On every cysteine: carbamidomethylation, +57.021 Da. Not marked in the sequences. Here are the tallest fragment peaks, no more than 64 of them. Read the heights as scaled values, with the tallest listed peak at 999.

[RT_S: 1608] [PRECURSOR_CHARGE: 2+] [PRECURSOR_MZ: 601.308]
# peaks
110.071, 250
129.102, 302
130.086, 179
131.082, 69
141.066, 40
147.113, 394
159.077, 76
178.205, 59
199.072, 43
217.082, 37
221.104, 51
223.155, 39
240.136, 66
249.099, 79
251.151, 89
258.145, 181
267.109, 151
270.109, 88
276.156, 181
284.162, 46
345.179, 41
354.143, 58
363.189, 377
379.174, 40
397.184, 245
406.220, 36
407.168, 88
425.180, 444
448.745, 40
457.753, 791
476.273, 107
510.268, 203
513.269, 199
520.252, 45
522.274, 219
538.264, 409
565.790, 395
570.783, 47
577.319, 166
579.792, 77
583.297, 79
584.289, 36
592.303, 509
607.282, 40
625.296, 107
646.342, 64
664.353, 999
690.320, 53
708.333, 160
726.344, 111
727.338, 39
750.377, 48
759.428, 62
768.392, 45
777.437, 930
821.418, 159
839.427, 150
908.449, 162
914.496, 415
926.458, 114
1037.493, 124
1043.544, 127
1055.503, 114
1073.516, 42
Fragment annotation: 147.113 y_1 | 276.156 y_2 | 363.189 y_3 | 476.273 y_4 | 577.319 y_5 | 664.353 y_6 | 777.437 y_7 | 914.496 y_8 | 457.753 y_8²⁺ | 1043.544 y_9 | 522.274 y_9²⁺ | 565.790 y_10²⁺ | 159.077 b_2 | 425.180 b_4 | 538.264 b_5 | 625.296 b_6 | 726.344 b_7 | 839.427 b_8 | 926.458 b_9 | 1055.503 b_10 | 129.102 y_1-H2O | 130.086 y_1-NH3 | 258.145 y_2-H2O | 345.179 y_3-H2O | 646.342 y_6-H2O | 759.428 y_7-H2O | 448.745 y_8-H2O²⁺ | 513.269 y_9-H2O²⁺ | 141.066 b_2-H2O | 270.109 b_3-H2O | 407.168 b_4-H2O | 520.252 b_5-H2O | 607.282 b_6-H2O | 708.333 b_7-H2O | 821.418 b_8-H2O | 908.449 b_9-H2O | 1037.493 b_10-H2O | 131.082 a_2 | 397.184 a_4 | 510.268 a_5 | 592.303 parent-H2O²⁺ | 199.072 SE-H2O internal | 217.082 SE internal | 223.155 HL-CO internal | 249.099 EH-H2O internal | 251.151 HL internal | 267.109 EH internal | 354.143 SEH internal | 110.071 immonium H
What it could be: {"ASEHLSTLSEK": 0.99}
Mods: none
Chemical formula: C50H84N14O20
Intensity explained: 93%
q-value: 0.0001
Protein: Apolipoprotein A-I (APOA1, F7FQM7)
Precursor neutral mass: 1200.601 Da

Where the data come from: Biological source: Macaca mulatta. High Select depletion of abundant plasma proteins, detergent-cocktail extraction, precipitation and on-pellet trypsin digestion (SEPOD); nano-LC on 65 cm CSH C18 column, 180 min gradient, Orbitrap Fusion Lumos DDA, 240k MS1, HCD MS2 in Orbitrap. The sample: material: depleted plasma; health: cortical injury of primary motor cortex; time: 14 days after injury (before second infusion). Proteins were proteolysed with trypsin. Precursors were fragmented using HCD; instrument: Orbitrap Fusion Lumos.